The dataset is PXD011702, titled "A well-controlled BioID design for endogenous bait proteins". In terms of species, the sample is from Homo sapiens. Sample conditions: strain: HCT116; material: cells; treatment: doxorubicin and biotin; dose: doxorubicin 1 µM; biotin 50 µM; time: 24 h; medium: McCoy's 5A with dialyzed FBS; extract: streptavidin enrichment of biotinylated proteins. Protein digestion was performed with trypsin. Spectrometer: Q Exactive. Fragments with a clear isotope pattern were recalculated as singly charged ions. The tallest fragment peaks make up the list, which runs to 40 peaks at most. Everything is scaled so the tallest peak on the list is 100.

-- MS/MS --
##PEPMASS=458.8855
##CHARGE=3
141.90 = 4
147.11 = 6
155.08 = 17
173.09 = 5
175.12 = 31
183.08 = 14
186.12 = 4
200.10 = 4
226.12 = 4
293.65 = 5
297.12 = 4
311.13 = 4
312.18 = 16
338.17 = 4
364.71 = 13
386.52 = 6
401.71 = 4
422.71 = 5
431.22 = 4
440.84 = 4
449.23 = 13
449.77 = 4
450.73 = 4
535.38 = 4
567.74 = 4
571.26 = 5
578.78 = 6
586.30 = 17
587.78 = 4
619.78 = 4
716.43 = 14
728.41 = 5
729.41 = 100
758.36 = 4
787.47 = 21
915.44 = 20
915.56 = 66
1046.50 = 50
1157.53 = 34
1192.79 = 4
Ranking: {"EAQGQQFHHHR": "very strong, 99%"}
Modified residues: none; Elemental formula: C58H83N23O17; Calculated monoisotopic mass: 1373.6337 Da; Precursor error: +0.7 ppm; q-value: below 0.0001; Species: Homo sapiens; Residues whose order the peaks leave open: E1-A2, G4-Q5, Q6-F7
Peak labels: 173.09 (a2); 175.12 (y1); 183.08 (b2-H2O); 293.65 (y4++); 311.13 (b3-H2O); 312.18 (y2); 422.71 (y6-NH3++); 431.22 (y6++); 449.23 (y3); 586.30 (y4); 587.78 (y9++); 1046.50 (y8); 1157.53 (y9-NH3)